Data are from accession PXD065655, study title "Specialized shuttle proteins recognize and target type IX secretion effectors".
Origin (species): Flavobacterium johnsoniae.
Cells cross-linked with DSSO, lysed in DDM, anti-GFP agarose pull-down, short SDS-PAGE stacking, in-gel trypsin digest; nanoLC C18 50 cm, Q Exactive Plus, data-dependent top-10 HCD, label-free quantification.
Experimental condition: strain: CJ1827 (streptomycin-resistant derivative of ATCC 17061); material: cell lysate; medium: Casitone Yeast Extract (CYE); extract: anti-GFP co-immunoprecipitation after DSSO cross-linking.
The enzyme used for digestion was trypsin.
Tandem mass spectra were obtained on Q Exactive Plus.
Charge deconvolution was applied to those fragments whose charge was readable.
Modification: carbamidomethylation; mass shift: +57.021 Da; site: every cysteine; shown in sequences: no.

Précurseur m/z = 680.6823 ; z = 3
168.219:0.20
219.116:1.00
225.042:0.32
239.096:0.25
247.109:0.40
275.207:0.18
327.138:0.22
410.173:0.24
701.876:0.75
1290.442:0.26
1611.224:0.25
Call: M(ox)VYIDPATGQETGSSVIKK (60%)
Annotated peaks: 219.12 a2, 247.11 b2, 275.21 y2, 410.17 b3, 701.88 y14(2+)